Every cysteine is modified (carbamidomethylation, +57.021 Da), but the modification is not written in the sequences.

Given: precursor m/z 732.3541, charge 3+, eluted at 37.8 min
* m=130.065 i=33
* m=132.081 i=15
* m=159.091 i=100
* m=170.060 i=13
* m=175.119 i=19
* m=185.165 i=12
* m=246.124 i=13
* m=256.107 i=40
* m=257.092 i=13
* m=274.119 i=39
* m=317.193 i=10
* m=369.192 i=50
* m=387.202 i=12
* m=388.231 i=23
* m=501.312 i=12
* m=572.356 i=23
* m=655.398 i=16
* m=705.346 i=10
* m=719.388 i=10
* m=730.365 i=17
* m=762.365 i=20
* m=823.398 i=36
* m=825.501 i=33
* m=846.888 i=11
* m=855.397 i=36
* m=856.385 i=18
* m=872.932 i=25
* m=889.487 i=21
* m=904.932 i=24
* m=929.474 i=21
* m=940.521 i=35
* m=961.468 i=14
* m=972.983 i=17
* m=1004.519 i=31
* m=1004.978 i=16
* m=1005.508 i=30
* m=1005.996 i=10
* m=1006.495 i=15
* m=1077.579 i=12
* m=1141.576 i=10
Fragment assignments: 175.12 is y1 +R | 317.19 is y3 +AA | 388.23 is y4 +A | 501.31 is y5 +I | 572.36 is y6 +A | 719.39 is y7 +M[+15.9949] | 889.49 is y9 +GL | 1004.52 is y10 +N[+0.9840] | 1141.58 is y11 +H | 762.37 is y14^2 +HNM | 855.40 is y16^2 +GE | 904.93 is y17^2 +V | 961.47 is y18^2 +L | 274.12 is b2 +WS | 387.20 is b3 +L | 940.52 is y10-CH4SO | 1077.58 is y11-CH4SO | 730.37 is y14-CH4SO^2 | 823.40 is y16-CH4SO^2 | 846.89 is y16-NH3^2 | 872.93 is y17-CH4SO^2 | 929.47 is y18-CH4SO^2 | 256.11 is b2-H2O | 369.19 is b3-H2O | 246.12 is a2 | 159.09 is imm. W
Call: WSLVGEHNMHN[+0.9840]GLM[+15.9949]AIAAAR
ID confidence: 99%
Mods: deamidation on N11 and oxidation on M14; Molecular formula: C94H147N29O28S2; Monoisotopic mass: 2194.0412 Da; Precursor mass error: -0.3 ppm; Matched intensity: 73%; Neutral mass: 2194.040 Da; Order not fixed by the main ion series: W1-S2, G5-E6, H7-M9, G12-L13

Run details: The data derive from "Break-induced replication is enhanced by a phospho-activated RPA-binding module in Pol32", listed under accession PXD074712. Species in the dataset: Escherichia coli and Saccharomyces cerevisiae. Sample details: material: recombinant Trx-Pol32 RBM (aa 248-264) fusion protein expressed in E. coli; treatment: in vitro kinase reaction with TAP-tagged Cdc7. Cleaved with trypsin. Instrument: Orbitrap Exploris 480 (fragmentation by HCD).